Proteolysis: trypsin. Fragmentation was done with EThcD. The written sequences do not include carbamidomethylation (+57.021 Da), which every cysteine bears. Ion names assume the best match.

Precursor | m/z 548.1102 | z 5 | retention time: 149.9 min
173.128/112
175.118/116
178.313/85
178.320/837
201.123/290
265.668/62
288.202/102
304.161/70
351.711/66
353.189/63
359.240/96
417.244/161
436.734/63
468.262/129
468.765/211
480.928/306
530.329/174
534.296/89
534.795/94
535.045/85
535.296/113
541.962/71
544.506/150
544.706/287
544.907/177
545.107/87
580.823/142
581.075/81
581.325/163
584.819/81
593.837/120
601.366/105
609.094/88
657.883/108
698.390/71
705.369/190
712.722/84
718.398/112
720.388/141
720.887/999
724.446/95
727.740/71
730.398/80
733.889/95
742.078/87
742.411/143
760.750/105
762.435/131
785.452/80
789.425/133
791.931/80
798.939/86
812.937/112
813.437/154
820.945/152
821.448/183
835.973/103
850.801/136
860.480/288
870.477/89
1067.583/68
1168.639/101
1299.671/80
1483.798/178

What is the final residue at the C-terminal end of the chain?
R, arginine.

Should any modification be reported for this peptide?
No, nothing to report.

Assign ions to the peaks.
y1: 175.118
y4++: 265.668
y2: 304.161
y6++: 351.711
y3: 417.244
y4: 530.329
c10++: 534.296
c10++ isotope: 534.795
c10++ 2nd isotope: 535.296
precursor-H2O^5: 544.506
precursor-NH3^5: 544.706
precursor-NH3^5 isotope: 544.907
precursor-NH3^5 2nd isotope: 545.107
c11++: 584.819
y10++: 593.837
y5: 601.366
y11++: 657.883
b20+++: 712.722
c20+++: 718.398
c7: 724.446
c21+++: 742.078
c21+++ isotope: 742.411
z14++: 785.452
z21+++: 789.425
z15++: 835.973
z23+++: 850.801
c24+++: 860.480
c10: 1067.583
c11: 1168.639

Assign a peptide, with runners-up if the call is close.
IGIASKHDVETLSAKLEELTALLER, very strong, 99%